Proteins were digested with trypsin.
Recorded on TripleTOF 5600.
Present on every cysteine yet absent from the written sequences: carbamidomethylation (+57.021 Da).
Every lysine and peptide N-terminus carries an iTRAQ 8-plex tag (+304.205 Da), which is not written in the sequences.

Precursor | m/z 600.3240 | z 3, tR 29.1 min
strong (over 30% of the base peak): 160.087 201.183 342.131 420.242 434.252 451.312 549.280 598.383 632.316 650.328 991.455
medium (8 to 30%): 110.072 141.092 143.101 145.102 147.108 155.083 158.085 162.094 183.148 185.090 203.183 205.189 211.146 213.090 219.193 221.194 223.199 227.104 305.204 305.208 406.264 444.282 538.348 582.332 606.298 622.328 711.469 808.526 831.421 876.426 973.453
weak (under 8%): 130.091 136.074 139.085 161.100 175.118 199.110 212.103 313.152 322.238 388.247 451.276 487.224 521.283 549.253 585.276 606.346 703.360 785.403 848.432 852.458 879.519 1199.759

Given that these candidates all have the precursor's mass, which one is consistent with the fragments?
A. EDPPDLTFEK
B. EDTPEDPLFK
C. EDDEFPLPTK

B (EDTPEDPLFK). Matched b and y fragment ions: 3 for A, 9 for B and 3 for C.

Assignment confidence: 99%
Fragment ions: 227.104 is internal PE | 342.131 is internal PED | 406.264 is a1 | 434.252 is b1 | 451.312 is y1 | 521.283 is a2 | 549.280 is b2 | 598.383 is y2 | 622.328 is a3 | 632.316 is b3-H2O | 650.328 is b3 | 711.469 is y3 | 808.526 is y4 | 848.432 is a5 | 876.426 is b5 | 973.453 is b6-H2O | 991.455 is b6